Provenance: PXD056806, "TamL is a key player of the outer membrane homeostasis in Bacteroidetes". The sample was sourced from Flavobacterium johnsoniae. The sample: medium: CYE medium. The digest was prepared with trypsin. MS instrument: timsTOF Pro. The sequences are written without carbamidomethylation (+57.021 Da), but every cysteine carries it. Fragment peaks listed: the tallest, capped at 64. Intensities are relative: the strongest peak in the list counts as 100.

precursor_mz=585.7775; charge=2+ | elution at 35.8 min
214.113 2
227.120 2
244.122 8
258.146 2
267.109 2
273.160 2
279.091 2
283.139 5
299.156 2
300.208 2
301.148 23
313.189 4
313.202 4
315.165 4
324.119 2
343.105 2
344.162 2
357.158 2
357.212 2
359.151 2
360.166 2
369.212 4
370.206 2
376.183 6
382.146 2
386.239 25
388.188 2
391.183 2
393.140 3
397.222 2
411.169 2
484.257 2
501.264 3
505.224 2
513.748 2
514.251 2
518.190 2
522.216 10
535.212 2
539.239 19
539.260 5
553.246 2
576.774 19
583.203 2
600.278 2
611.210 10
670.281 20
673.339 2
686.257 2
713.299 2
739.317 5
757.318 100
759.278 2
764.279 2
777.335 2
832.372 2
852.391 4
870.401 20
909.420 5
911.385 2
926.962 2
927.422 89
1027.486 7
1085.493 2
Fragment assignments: 258.146 (int(GIS)), 283.139 (b4-H2O), 301.148 (b4), 357.212 (int(VGIS)), 359.151 (y3-NH3), 376.183 (y3), 393.140 (int(YND)), 501.264 (b6), 513.748 (y9(2+)), 514.251 (y9(2+) iso1), 522.216 (y4-NH3), 539.239 (y4), 576.774 (p-H2O(2+)), 670.281 (y5), 739.317 (y6-H2O), 757.318 (y6), 852.391 (y7-H2O), 870.401 (y7), 909.420 (b9), 927.422 (y8)
Putative IDs: {"SGVGISMYNDK": "99%"}
PTMs: none | Monoisotopic mass: 1169.5387 Da | Share of listed intensity explained: 71% | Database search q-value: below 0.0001 | Stretches of unproven order: S1-G2, D10-K11